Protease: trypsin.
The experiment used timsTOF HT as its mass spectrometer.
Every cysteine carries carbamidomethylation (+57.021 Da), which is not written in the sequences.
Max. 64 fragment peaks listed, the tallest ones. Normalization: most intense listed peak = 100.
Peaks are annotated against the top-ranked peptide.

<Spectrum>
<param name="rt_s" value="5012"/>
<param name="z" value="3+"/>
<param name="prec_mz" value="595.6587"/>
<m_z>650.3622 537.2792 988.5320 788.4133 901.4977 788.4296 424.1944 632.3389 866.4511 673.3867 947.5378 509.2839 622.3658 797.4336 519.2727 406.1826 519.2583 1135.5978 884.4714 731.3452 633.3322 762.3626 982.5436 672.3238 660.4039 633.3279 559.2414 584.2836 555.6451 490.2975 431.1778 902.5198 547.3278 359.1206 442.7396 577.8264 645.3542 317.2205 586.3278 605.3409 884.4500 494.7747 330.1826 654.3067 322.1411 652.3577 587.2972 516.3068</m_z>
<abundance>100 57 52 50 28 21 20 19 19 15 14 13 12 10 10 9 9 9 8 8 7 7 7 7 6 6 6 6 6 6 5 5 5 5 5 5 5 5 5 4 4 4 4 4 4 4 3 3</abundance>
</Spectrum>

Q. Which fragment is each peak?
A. [(317.2205, "y3"), (673.3867, "y6"), (788.4133, "y7"), (901.4977, "y8"), (988.5320, "y9"), (494.7747, "y9^2"), (1135.5978, "y10"), (424.1944, "b4"), (537.2792, "b5"), (650.3622, "b6"), (797.4336, "b7"), (884.4714, "b8"), (442.7396, "b8^2"), (406.1826, "b4-H2O"), (519.2727, "b5-H2O"), (633.3322, "b6-NH3"), (866.4511, "b8-H2O"), (509.2839, "a5"), (622.3658, "a6"), (359.1206, "internal DDQ"), (431.1778, "internal SLDD")]

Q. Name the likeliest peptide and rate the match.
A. HGQTLLFSLDDQLLGK
Estimated confidence: very high

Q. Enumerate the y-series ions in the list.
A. y3, y6, y7, y8, y9 and y10.